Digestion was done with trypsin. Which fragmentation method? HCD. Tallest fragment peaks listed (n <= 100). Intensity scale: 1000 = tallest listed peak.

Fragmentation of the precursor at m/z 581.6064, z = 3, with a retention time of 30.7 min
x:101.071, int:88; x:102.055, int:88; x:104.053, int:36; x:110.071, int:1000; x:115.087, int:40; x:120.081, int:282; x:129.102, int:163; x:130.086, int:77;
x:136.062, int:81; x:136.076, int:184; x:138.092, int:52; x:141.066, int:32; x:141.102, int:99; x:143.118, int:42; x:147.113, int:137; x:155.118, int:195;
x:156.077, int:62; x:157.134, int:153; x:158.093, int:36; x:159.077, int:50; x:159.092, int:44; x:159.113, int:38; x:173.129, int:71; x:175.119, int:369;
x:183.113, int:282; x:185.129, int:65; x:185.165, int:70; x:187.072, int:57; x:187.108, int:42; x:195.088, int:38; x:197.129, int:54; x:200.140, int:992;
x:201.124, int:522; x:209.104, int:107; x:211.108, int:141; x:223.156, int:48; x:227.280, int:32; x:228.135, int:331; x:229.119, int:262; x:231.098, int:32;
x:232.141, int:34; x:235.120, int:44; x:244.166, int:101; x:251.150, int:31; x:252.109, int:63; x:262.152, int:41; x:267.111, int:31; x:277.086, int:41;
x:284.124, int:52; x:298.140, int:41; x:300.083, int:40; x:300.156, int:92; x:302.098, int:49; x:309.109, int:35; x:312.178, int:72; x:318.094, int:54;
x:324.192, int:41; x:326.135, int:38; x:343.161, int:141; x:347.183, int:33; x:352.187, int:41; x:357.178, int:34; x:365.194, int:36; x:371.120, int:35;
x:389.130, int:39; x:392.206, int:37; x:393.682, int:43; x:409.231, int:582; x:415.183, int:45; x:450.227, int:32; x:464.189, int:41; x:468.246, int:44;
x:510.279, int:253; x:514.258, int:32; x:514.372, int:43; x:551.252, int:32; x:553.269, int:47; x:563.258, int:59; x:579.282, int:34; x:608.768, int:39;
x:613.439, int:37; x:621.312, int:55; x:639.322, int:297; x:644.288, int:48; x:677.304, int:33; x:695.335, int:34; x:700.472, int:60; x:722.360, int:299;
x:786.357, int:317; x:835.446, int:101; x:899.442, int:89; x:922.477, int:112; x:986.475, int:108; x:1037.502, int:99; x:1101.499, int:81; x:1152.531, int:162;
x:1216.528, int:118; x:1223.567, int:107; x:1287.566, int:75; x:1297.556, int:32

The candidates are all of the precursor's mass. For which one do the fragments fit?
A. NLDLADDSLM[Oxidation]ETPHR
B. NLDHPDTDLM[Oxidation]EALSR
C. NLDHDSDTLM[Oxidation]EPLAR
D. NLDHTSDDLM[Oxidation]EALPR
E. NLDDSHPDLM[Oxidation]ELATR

NLDLADDSLM[Oxidation]ETPHR, candidate A. Number of matched b and y ions: 18 for A, 7 for B, 3 for C, 3 for D and 3 for E.

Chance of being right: 0.99
Fragment matches:
mz,ion
102.055,immonium E
104.053,immonium M
110.071,immonium H
157.134,int. LA-CO
158.093,y1-NH3
159.077,int. AD-CO
173.129,int. SL-CO
175.119,y1
183.113,int. SL-H2O
185.129,int. LA
187.072,int. AD
200.140,a2
201.124,int. SL
211.108,b2-NH3
228.135,b2
229.119,int. LD
231.098,int. ET
235.120,int. PH
277.086,int. M[Oxidation]E
300.083,int. DDS-H2O
300.156,int. DLA
302.098,int. ADD
312.178,y2
318.094,int. DDS
326.135,b3-NH3
343.161,b3
389.130,int. ADDS
392.206,y3-NH3
393.682,y6(2+)
409.231,y3
415.183,int. DLAD
450.227,y7(2+)
510.279,y4
551.252,y9(2+)
608.768,y10(2+)
621.312,y5-H2O
639.322,y5
644.288,y11(2+)
722.360,y6-CH4SO
786.357,y6
835.446,y7-CH4SO
899.442,y7
922.477,y8-CH4SO
986.475,y8
1037.502,y9-CH4SO
1101.499,y9
1152.531,y10-CH4SO
1216.528,y10
1223.567,y11-CH4SO
1287.566,y11